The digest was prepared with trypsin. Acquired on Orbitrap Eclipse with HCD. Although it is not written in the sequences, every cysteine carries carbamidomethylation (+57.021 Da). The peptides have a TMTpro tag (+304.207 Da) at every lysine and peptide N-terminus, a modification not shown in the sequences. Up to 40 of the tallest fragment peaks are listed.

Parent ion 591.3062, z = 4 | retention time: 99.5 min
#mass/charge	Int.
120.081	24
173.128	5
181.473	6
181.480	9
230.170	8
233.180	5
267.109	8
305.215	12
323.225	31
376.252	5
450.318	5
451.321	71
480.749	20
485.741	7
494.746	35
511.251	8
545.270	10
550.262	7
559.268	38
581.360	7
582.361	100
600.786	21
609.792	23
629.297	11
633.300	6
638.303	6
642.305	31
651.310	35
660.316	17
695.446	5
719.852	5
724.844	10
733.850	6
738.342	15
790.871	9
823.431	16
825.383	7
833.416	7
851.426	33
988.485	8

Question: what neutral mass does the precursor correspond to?
2361.196 Da, obtained as 4 × (m/z − 1.00728).

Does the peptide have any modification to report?
No reportable modification.

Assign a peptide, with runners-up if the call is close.
ESCGIHETTFNSIMK
Match probability: 99%

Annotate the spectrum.
120.081 (Imm-F), 267.109 (int. HE), 305.215 (intact tag), 451.321 (y1), 485.741 (b6-H2O++), 494.746 (b6++), 550.262 (b7-H2O++), 559.268 (b7++), 582.361 (y2), 600.786 (b8-H2O++), 609.792 (b8++), 651.310 (b9-H2O++), 660.316 (b9++), 695.446 (y3), 724.844 (b10-H2O++), 733.850 (b10++), 738.342 (b4), 790.871 (b11++), 823.431 (a5), 825.383 (b12-H2O++), 833.416 (b5-H2O), 851.426 (b5), 988.485 (b6)

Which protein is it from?
Actin, cytoplasmic 2 (ACTG1, P63261, Homo sapiens), residues 270 to 284 (shared; other genes: 7).

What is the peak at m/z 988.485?
m/z 988.485 is due to b6, that is, the first 6 residues (ESCGIH), charge 1+.

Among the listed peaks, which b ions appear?
b4, b5, b6, b7, b8, b9, b10 and b11.

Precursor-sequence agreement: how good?
By calculation the m/z is 591.3061, which means an error of +0.1 ppm.